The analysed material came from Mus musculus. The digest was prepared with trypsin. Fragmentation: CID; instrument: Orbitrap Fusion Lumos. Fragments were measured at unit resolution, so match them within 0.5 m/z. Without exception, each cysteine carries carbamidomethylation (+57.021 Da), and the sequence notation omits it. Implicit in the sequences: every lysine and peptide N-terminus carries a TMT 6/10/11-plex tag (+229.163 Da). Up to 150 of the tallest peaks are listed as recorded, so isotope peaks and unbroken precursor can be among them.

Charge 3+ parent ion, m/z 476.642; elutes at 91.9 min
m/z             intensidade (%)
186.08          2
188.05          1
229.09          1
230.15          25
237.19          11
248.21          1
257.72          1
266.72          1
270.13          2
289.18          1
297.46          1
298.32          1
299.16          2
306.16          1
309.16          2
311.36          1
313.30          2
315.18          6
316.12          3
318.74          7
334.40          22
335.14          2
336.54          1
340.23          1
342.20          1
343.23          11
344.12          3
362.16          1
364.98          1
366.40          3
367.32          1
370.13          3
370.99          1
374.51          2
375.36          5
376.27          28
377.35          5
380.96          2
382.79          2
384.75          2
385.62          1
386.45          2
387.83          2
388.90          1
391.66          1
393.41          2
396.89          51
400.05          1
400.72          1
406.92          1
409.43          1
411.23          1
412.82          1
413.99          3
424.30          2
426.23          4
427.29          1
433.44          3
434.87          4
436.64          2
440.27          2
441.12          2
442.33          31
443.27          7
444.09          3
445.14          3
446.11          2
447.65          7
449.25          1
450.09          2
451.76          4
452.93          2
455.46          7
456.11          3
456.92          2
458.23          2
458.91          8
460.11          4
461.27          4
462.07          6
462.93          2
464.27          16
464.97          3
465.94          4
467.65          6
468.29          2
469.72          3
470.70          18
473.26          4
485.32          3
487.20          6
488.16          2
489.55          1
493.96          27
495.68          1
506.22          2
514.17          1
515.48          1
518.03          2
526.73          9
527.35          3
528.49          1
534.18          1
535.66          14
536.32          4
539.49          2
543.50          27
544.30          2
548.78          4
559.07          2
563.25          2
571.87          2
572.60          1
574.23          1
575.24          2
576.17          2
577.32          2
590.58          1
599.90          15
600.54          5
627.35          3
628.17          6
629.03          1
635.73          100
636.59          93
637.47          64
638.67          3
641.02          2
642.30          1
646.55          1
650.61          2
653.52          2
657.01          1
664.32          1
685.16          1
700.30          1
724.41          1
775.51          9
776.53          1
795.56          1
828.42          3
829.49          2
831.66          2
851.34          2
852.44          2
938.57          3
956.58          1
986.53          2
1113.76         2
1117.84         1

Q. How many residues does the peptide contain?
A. 8 residues.

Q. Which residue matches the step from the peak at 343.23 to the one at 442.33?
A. It works out to 99.10, which fits valine (V) (residue mass 99.07).

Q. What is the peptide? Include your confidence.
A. LVPPRYPK, near certain, 99%

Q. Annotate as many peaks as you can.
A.
ion	m/z
y(4)^2 or b(5)^2	396.89
b(2)	442.33
y(1)	376.27
y(7)^2	543.50
y(6)^2	493.96
precursor-H2O^3	470.70
y(2)^2	237.19
b(1)	343.23
y(4)-NH3 or b(5)-NH3	775.51
b(7)^2	526.73
b(2) M+1	443.27
y(1) M+1	377.35
y(2)	473.26
b(2)-H2O	424.30

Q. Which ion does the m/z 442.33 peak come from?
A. m/z 442.33, ion b(2), the first 2 residues (LV), charge 1+.

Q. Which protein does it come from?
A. Chloride intracellular channel protein 6 (Clic6, Q8BHB9), residues 443 to 450.

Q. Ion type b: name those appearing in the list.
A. b1, b2 and b7.

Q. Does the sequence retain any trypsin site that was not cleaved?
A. Count: 1. Location: after R5.